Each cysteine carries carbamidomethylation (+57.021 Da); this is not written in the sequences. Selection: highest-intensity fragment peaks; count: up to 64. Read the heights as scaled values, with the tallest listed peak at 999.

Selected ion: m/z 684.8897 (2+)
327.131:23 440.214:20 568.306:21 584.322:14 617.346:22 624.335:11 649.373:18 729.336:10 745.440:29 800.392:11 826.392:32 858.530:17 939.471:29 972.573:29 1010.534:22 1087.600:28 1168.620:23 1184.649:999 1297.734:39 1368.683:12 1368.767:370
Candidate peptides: {"AIPDNLKEEIVK": 0.99}
Formula: C61H105N15O20
Monoisotopic mass: 1367.7660 Da
Mass error: -0.9 ppm
Share of listed intensity explained: 92%
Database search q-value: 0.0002
Protein's organism: Akkermansia muciniphila
Cleavage: one end was not made by the enzyme
Residues whose order the peaks leave open: E8-K12
Assigned peaks:
617.35 → y_5
745.44 → y_6
858.53 → y_7
972.57 → y_8
1087.60 → y_9
1184.65 → y_10
1297.73 → y_11
649.37 → y_11++
624.34 → b_6
584.32 → y_10-NH3++
1368.77 → p
327.13 → int PDN
440.21 → int IPDN
568.31 → int PDNLK

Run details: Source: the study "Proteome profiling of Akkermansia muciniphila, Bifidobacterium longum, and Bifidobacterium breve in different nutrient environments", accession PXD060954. Sample: Akkermansia muciniphila ATCC BAA-835. Recorded for this sample: strain: ATCC BAA-835; treatment: monoculture; medium: BHI base medium; material: cell pellet; time: 24 h. Cleavage enzyme: trypsin. Spectra from timsTOF Pro.